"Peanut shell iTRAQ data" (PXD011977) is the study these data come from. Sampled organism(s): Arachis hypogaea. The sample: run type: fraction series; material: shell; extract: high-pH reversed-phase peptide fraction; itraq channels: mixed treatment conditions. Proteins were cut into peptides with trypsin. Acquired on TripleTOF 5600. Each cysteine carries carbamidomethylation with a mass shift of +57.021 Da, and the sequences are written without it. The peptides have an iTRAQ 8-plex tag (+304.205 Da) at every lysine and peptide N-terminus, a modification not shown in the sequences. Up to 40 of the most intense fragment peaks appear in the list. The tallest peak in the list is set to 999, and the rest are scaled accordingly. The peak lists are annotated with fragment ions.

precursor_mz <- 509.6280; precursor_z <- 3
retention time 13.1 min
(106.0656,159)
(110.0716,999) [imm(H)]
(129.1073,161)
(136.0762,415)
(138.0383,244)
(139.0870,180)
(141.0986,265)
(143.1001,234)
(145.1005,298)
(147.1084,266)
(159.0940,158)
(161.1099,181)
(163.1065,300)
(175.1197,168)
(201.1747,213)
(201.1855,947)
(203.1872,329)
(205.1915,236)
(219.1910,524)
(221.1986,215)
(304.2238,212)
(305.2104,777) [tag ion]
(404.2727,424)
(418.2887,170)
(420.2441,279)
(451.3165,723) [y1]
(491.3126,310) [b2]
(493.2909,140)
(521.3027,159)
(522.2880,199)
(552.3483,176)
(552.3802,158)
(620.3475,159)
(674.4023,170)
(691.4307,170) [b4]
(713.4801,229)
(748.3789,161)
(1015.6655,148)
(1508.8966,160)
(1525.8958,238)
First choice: VSVTFHTK (probable)
Calculated monoisotopic mass: 1525.9078 Da | Error: -29.8 ppm | Matched intensity: 26% | Bond coverage: 3 of 7 | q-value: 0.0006 | Order taken from the database: V1-S2, V3-T4, F5-T7